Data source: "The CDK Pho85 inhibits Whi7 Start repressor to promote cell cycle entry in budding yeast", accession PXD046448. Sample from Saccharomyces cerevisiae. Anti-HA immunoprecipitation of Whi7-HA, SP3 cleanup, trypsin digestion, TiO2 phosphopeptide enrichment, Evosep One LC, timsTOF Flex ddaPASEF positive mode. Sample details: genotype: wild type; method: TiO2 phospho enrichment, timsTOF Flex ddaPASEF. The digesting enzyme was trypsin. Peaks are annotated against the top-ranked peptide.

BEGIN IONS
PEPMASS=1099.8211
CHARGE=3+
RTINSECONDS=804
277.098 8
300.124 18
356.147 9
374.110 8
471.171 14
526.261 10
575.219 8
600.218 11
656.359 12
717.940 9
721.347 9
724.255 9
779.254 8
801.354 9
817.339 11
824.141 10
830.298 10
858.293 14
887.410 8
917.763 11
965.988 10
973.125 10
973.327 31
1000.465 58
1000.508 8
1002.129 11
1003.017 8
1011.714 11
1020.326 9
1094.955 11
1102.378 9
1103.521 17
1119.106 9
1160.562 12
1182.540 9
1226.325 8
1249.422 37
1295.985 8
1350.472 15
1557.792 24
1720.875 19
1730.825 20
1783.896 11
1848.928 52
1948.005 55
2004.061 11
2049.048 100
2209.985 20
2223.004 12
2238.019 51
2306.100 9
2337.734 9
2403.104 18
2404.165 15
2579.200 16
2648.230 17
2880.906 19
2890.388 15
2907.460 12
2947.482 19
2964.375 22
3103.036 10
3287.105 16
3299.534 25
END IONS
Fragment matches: [(277.098, "y2 +EE"), (779.254, "y6"), (1249.422, "y10"), (1350.472, "y11 +T"), (1557.792, "b13"), (1720.875, "b14 +Y"), (1848.928, "b15 +Q"), (1948.005, "b16 +V"), (2049.048, "b17 +T"), (2404.165, "b20 +PEE"), (2648.230, "b22 +DE"), (2209.985, "y18-H2O"), (965.988, "b16-NH3^2"), (356.147, "internal PEE"), (471.171, "internal PEED"), (600.218, "internal PEEDE")]
Proposed sequence: FVSTKTNEYRLAFYQVTPEEDEEEDEE, probability 90%
Monoisotopic mass: 3296.4521 Da
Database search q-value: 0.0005
Measured neutral mass: 3296.441 Da